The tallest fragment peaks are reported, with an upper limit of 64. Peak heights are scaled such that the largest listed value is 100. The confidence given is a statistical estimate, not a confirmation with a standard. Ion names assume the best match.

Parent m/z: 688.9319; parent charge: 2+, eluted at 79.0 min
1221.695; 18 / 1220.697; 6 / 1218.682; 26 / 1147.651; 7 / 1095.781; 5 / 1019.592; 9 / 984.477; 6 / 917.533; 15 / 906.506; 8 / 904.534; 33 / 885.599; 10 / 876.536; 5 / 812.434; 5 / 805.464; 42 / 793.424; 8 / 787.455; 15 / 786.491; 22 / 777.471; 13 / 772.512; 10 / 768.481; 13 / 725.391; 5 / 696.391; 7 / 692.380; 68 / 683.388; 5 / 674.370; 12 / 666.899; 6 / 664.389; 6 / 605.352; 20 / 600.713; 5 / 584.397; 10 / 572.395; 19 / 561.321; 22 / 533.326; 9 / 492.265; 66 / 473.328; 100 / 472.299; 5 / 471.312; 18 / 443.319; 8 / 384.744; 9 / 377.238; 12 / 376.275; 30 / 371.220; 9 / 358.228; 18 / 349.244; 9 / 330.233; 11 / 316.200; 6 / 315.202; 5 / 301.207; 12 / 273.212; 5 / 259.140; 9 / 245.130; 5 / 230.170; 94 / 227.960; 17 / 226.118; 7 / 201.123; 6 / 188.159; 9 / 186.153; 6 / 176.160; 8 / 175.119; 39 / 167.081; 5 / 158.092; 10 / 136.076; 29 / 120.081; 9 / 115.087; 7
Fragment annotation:
- y1+ +K(tmt), 376.275
- y2+ +P, 473.328
- y3+ +V, 572.395
- y5+ +SI, 772.512
- y6+ +I, 885.599
- b1+ +(tmt)-F, 377.238
- b2+ +D, 492.265
- b3+ +I, 605.352
- b4+ +S, 692.380
- b5+ +I, 805.464
- b6+ +V, 904.534
- b4-H2O+, 674.370
- b5-H2O+, 787.455
- a1+, 349.244
- a4+, 664.389
- a5+, 777.471
- a6+, 876.536
- internal IS, 201.123
- imm(F), 120.081
- cleaved tag, 230.170
Leading candidate: (tmt)-FDISIVPK(tmt)
Confidence: 0.99
Modified residues: a TMT 6/10/11-plex tag on the N-terminus and a TMT 6/10/11-plex tag on K8; Formula: C60[13C]8H111N11[15N]2O16; Monoisotopic mass: 1375.8481 Da; Matched intensity: 55%; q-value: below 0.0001; Neutral mass: 1375.849 Da; Order not fixed by the main ion series: none

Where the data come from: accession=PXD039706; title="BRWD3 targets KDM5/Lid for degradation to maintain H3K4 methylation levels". The biological material was derived from Drosophila melanogaster. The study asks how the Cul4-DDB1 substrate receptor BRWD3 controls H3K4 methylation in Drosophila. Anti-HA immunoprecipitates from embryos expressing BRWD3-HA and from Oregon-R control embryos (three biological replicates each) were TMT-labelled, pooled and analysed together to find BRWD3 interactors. The sample: material: embryos; time: 18-24 h after egg laying; extract: anti-HA immunoprecipitation; mixed conditions: BRWD3-HA IP and Oregon-R control IP, 3 replicates each. Enzyme: trypsin. Spectra were recorded on Orbitrap Fusion using HCD fragmentation.